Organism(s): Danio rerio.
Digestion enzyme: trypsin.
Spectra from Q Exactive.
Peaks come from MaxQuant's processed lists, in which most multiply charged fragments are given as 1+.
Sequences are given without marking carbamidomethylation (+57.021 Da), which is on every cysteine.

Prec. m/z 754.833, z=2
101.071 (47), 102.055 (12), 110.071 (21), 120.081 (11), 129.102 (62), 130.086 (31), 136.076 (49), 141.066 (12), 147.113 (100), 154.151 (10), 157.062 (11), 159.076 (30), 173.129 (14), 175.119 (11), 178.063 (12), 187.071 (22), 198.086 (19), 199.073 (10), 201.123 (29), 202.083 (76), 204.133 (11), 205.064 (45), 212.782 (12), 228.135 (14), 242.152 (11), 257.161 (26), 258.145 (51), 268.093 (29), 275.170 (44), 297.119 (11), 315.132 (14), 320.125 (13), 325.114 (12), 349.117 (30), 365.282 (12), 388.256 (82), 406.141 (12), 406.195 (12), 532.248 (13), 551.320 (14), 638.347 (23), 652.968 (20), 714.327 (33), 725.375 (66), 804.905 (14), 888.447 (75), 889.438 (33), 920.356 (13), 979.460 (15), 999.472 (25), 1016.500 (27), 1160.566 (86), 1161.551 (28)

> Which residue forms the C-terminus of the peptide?
It is lysine (K).

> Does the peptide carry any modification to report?
Yes. Modification(s): oxidation on M3.

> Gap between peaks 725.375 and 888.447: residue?
The residue matching the gap of 163.072 is tyrosine (Y), residue mass 163.063.

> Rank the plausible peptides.
SNM[+15.9949]GSQYSSYLQK
ID confidence: 90%

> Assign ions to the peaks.
ion	m/z
y1	147.113
y2	275.170
y3	388.256
y4	551.320
y5	638.347
y6	725.375
y7	888.447
y8	1016.500
y10	1160.566
b2	202.083
b3	349.117
b4	406.141
y1-H2O	129.102
y1-NH3	130.086
y2-H2O	257.161
y2-NH3	258.145
y8-NH3	999.472
int M[+15.9949]G	205.064
int LQ	242.152
Q immonium	101.071
Y immonium	136.076

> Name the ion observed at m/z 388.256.
You are looking at y3 at m/z 388.256, which corresponds to the last 3 residues (LQK), charge 1+.

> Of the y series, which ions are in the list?
y1, y2, y3, y4, y5, y6, y7, y8 and y10.

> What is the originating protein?
Troponin T type 3b (Skeletal, fast) isoform X2 (tnnt3b, A0AB32TXX1), residues 192 to 204.

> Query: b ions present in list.
b2, b3 and b4.